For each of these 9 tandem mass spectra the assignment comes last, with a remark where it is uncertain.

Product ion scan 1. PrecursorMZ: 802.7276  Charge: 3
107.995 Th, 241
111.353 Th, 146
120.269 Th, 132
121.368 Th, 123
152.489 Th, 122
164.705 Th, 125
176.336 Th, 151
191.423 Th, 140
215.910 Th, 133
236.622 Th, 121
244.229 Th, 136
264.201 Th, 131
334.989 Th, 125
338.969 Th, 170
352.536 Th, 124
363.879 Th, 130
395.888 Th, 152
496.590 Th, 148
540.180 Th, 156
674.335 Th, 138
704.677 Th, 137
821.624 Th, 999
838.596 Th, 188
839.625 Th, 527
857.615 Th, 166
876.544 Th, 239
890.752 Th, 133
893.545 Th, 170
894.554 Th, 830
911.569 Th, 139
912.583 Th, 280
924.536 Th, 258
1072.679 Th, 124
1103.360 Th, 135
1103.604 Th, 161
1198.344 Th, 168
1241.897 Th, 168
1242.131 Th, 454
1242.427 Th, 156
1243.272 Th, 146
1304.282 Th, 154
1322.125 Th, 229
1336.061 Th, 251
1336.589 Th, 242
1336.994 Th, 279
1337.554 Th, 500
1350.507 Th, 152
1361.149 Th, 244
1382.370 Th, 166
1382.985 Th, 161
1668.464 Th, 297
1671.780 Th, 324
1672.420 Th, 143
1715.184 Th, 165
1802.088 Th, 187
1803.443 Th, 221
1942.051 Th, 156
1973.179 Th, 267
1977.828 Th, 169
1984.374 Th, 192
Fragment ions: no assignments
Peptide call: no reliable match
Precursor neutral mass: 2405.161 Da

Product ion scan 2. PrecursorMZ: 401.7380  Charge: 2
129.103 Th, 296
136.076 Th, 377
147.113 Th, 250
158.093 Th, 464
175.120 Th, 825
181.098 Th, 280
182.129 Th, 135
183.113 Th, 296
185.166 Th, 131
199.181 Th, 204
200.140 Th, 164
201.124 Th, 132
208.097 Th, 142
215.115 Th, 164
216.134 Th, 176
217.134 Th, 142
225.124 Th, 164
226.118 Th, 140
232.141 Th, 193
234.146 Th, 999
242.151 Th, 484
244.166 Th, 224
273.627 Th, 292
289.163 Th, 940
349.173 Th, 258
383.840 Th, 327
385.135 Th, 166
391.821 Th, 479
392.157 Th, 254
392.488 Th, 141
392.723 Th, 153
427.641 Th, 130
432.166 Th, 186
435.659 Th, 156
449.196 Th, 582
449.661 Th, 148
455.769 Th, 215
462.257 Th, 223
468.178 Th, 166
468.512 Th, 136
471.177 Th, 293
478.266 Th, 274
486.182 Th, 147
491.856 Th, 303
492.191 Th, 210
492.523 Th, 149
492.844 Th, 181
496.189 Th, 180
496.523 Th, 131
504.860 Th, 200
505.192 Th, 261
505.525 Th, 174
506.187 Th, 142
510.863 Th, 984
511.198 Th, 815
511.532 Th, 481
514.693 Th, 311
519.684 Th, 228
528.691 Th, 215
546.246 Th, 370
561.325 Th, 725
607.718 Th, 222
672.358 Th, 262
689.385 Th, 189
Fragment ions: 129.10 is y1-H2O | 147.11 is y1 | 216.13 is y2-H2O | 225.12 is b2-NH3 | 234.15 is y2 | 242.15 is b2 | 349.17 is y3 | 462.26 is y4 | 561.33 is y5 | 672.36 is y6-NH3 | 689.39 is y6
Peptide call: LQVLDSK
Confidence: 95%
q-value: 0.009
Precursor neutral mass: 801.461 Da

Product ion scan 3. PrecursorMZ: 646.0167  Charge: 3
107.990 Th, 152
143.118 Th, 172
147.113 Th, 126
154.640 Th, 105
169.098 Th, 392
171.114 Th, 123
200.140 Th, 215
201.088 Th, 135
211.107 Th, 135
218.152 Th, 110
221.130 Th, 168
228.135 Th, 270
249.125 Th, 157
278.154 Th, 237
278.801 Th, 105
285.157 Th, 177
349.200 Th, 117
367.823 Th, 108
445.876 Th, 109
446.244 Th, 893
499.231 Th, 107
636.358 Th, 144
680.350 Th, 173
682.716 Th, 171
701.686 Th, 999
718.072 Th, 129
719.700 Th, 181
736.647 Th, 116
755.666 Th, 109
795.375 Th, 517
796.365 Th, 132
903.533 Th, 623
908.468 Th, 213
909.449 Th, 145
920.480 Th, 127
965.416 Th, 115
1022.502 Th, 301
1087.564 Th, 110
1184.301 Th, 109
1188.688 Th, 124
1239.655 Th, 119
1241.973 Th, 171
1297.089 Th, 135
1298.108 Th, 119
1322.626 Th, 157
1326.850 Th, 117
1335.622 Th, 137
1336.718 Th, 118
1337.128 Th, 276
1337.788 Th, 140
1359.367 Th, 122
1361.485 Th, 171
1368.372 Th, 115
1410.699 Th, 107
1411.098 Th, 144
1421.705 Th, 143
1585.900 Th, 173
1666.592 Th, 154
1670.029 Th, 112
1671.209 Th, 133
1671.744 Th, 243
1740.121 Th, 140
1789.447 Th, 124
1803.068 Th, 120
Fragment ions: no assignments
Peptide call: unknown
Precursor neutral mass: 1935.028 Da

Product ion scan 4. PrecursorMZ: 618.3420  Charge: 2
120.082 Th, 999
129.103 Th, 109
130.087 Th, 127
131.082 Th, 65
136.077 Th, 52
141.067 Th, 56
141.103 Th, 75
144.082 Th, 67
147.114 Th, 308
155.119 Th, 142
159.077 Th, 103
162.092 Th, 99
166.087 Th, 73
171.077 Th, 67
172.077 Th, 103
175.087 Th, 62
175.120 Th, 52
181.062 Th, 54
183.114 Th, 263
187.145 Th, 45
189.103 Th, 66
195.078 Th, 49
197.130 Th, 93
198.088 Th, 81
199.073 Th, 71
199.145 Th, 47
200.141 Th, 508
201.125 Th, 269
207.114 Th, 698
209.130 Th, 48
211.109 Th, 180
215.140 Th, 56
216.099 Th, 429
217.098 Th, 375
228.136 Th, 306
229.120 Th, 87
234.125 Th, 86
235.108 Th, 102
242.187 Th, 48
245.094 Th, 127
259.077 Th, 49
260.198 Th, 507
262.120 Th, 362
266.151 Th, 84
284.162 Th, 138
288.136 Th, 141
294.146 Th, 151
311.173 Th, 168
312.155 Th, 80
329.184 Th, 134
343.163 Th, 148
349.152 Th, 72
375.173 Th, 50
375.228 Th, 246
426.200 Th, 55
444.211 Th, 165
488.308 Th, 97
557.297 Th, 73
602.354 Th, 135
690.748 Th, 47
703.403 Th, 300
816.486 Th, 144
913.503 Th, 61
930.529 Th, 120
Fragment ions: no assignments
Peptide call: unknown
Precursor neutral mass: 1234.669 Da

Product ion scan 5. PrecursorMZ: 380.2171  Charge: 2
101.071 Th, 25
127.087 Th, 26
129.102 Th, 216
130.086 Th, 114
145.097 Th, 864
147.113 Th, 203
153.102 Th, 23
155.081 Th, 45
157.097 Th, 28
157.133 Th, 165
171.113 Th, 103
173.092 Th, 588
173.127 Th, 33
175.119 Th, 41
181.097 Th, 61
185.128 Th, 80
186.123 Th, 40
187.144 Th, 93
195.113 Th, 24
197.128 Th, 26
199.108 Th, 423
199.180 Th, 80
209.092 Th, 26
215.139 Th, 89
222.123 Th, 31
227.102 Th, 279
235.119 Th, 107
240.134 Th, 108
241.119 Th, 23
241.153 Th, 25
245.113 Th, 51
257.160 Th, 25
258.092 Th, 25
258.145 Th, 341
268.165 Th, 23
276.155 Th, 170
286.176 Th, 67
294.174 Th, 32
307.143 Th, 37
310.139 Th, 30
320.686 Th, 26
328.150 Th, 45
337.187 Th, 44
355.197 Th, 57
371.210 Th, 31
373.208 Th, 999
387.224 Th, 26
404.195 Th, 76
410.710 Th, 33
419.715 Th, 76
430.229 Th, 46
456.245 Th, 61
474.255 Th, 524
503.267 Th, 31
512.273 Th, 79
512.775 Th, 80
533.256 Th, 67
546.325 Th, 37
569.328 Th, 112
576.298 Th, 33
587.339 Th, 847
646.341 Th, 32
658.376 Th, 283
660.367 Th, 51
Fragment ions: 129.10 is y1-H2O | 130.09 is y1-NH3 | 145.10 is a2 | 147.11 is y1 | 155.08 is b2-H2O | 157.13 is int. AI-CO | 171.11 is int. TP-CO | 173.09 is b2 | 181.10 is int. TP-H2O | 185.13 is int. AI | 187.14 is int. IT-CO | 197.13 is int. IT-H2O | 199.11 is int. TP | 209.09 is int. PE-H2O | 215.14 is int. IT | 227.10 is int. PE | 258.15 is y2-H2O | 268.17 is b3-H2O | 276.16 is y2 | 286.18 is b3 | 294.17 is y5++ | 310.14 is int. TPE-H2O | 320.69 is y6-H2O++ | 328.15 is int. TPE | 355.20 is y3-H2O | 371.21 is precursor-H2O++ | 373.21 is y3 | 387.22 is b4 | 456.25 is y4-H2O | 474.26 is y4 | 569.33 is y5-H2O | 587.34 is y5 | 658.38 is y6
Peptide call: TAITPEK
Confidence: 90%
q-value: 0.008
Protein match: EF-hand domain-containing protein (MGAL_10B052765, A0A8B6EQ50)
Residues: 129-135
Precursor neutral mass: 758.420 Da

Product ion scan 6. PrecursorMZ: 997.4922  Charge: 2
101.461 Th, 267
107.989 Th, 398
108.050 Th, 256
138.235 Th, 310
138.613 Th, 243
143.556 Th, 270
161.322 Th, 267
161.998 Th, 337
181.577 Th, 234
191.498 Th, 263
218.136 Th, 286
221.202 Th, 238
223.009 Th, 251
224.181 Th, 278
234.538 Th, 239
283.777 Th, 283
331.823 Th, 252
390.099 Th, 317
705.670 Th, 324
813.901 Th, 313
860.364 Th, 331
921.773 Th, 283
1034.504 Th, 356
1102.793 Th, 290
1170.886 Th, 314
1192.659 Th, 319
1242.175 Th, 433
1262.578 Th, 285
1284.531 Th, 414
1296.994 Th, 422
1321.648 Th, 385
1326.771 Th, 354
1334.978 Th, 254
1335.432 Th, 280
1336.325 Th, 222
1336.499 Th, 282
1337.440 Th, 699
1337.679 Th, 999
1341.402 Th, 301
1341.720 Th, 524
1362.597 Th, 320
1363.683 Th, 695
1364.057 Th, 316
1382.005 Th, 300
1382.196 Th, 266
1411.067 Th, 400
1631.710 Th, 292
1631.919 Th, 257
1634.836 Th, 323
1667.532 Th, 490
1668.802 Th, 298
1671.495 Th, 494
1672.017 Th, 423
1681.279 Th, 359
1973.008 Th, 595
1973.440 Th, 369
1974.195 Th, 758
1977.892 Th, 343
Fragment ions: no assignments
Peptide call: no reliable match
Precursor neutral mass: 1992.970 Da

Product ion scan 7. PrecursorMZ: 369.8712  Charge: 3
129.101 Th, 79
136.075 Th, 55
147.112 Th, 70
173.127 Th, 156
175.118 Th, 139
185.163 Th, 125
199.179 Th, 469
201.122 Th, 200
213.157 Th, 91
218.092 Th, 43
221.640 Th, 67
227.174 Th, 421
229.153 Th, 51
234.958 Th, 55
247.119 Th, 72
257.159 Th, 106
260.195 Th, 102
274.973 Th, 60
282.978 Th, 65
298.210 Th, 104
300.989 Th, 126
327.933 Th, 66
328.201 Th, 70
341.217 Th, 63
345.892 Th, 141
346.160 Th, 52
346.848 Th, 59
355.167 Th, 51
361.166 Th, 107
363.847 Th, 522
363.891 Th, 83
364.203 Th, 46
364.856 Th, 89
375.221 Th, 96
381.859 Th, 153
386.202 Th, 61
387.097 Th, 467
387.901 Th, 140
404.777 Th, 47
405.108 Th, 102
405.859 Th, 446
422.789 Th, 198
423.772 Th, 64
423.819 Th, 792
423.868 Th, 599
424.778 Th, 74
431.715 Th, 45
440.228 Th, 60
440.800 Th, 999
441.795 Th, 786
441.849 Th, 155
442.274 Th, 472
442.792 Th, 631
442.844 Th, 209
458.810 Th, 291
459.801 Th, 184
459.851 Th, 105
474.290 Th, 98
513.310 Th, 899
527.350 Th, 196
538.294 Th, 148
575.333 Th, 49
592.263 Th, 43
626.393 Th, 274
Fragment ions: 129.10 is y1-H2O | 147.11 is y1 | 257.16 is b2 | 260.20 is y2 | 375.22 is y3 | 386.20 is b3 | 474.29 is y4 | 575.33 is y5
Peptide call: KQEFTVDIK
Confidence: 75%
Other candidates: something else - 25%
Precursor neutral mass: 1106.592 Da

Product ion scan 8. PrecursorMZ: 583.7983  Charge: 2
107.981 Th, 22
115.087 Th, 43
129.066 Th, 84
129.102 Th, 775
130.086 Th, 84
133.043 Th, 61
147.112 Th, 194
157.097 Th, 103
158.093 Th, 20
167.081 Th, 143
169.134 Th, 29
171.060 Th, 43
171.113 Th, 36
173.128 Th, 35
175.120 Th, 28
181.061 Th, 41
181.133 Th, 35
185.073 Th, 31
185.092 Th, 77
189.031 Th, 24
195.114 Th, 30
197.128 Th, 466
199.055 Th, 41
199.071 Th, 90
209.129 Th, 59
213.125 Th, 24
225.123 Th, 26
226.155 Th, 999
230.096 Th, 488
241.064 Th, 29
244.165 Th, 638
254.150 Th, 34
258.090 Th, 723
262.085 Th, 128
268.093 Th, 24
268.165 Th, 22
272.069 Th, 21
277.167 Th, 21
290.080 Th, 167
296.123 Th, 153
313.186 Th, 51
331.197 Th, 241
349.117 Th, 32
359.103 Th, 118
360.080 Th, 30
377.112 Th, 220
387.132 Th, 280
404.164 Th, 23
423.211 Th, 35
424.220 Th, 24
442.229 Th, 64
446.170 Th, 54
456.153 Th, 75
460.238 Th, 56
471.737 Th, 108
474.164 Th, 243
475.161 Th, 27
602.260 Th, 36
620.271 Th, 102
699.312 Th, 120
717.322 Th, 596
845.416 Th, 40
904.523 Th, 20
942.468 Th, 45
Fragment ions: 129.10 is y1-H2O | 130.09 is y1-NH3 | 133.04 is C(cam) immonium | 147.11 is y1 | 209.13 is b2-NH3 | 226.16 is b2 | 244.17 is y2 | 313.19 is y3-H2O | 331.20 is y3 | 424.22 is b4-H2O | 442.23 is b4 | 474.16 is int. ESPC(+57.02) | 699.31 is b6
Peptide call: KPESPC(+57.02)HSPK
Confidence: 55%
Other candidates: something else - 45%
Precursor neutral mass: 1165.582 Da

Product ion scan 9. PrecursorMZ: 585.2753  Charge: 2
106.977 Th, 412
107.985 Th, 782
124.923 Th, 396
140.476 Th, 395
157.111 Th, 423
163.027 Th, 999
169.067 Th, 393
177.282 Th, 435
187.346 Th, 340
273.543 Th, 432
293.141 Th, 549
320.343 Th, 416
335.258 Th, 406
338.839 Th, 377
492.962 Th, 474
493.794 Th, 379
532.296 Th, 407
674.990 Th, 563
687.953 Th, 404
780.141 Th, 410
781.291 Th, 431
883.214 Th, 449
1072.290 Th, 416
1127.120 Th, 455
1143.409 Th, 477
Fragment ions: no assignments
Peptide call: no confident match
Precursor neutral mass: 1168.536 Da

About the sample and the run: In terms of species, the sample is from Mytilus galloprovincialis. Marine mussels were exposed for 3 days to benzo[a]pyrene, fullerene (nC60) or mixtures of benzo[a]pyrene with 1 mg/L nC60, against a DMSO vehicle control, to study the interaction of the two contaminants. Label-free shotgun proteomics of digestive gland tissue (3 pooled mussels per replicate) was used alongside DNA damage biomarkers and chemical uptake measurements. Sample details: material: digestive gland. Peptides were produced with trypsin as the protease. Instrument used: LTQ Orbitrap Velos.